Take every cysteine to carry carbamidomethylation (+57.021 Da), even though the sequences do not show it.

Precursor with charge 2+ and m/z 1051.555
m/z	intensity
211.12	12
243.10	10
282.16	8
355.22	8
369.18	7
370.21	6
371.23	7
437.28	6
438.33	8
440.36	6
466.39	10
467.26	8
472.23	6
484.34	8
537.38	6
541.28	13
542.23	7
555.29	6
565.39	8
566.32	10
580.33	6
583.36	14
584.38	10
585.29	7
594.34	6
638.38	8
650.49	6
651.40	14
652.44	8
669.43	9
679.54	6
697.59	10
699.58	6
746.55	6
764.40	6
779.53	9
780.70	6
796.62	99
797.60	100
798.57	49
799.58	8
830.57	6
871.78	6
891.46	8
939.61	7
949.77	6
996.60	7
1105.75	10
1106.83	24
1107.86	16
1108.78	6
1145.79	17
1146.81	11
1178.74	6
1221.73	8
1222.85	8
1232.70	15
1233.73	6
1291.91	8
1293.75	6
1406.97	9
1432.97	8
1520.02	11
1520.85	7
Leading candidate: ETAPLASSLSPAEQLVFDVK
How sure: low
Alternative assignments: none
What each peak is: 371.23 a4 | 484.34 a5 | 555.29 a6 | 565.39 b6-H2O | 566.32 b6-NH3 | 583.36 b6 | 830.57 y7-H2O | 939.61 b10-H2O | 1145.79 y10 | 1146.81 y10 M+1 | 1232.70 y11 | 1233.73 y11 M+1 | 1432.97 y13 | 1520.02 y14 | 1520.85 y14 M+1

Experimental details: The sample was obtained from Toxoplasma gondii. Proteolytic enzyme: trypsin. Mass spectrometer used: Orbitrap Eclipse. Fragment tolerance: 0.5 m/z.